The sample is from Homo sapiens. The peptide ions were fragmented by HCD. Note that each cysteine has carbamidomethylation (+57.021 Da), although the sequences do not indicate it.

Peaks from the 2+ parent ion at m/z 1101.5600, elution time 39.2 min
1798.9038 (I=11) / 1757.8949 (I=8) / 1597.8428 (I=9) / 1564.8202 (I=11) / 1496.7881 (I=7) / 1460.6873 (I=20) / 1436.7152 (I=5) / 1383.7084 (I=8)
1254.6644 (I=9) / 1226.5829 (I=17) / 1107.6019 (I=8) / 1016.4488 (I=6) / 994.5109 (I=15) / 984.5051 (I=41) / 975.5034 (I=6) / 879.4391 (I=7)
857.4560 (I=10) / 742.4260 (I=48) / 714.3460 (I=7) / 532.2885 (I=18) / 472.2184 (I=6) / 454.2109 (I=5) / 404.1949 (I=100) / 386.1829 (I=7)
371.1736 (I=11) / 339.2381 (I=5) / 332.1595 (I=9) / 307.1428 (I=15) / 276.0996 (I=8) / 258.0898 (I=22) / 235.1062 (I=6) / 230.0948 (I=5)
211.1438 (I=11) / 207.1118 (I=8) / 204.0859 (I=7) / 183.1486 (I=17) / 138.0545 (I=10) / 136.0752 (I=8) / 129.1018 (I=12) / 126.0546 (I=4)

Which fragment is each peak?
307.1428 → y2
404.1949 → y3
532.2885 → y4
742.4260 → y6
857.4560 → y7
994.5109 → y8
1107.6019 → y9
1254.6644 → y10
1383.7084 → y11
1496.7881 → y12
1597.8428 → y13
879.4391 → y14(2+)
984.5051 → y16(2+)
235.1062 → b2
332.1595 → b3
1460.6873 → b12
1798.9038 → b15
129.1018 → y1-H2O
386.1829 → y3-H2O
975.5034 → y16-H2O(2+)
207.1118 → a2
183.1486 → int(PI-CO)
211.1438 → int(PI)
230.0948 → int(PC-CO)
258.0898 → int(PC)
339.2381 → int(PIK)
371.1736 → int(PIC)
472.2184 → int(PICT)
714.3460 → int(PICTLE)
136.0752 → Imm-Y

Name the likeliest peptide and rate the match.
YAPICTLEFLHDPIKPCK
How sure: 99%